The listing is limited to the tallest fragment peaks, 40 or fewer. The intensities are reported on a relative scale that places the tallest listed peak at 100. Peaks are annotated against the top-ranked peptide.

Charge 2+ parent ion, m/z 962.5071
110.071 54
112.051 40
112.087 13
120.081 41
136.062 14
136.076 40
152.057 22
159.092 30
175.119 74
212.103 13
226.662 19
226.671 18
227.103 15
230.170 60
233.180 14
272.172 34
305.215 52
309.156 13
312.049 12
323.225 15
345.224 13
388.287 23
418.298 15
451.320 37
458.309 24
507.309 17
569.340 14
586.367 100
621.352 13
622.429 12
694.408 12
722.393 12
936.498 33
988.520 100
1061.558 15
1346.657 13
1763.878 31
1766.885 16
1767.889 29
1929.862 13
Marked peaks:
175.119 → y1
345.224 → y3
458.309 → y4
586.367 → y5
988.520 → y8
1346.657 → y12
507.309 → b2
722.393 → b5
936.498 → b7
569.340 → y5-NH3
694.408 → a5
112.087 → R-NH3 immonium
159.092 → W immonium
305.215 → intact tag
Ranking: {"[TMTpro]-TTAGSVDWTDQLGLR": 0.99}
Formula: C77[13C]7H135N21[15N]2O28
Precursor mass error: -1.3 ppm
Intensity explained: 45%
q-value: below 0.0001
Protein match: 182 kDa tankyrase-1-binding protein (TNKS1BP1, Q9C0C2)
Observed mass: 1923.000 Da

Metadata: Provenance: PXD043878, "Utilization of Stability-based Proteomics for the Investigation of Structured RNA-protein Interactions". Sample: Homo sapiens. Recorded for this sample: strain: LNCaP; material: nuclear lysate. The protein sample was treated with trypsin for digestion. Instrument and fragmentation method: Orbitrap Exploris 480, HCD.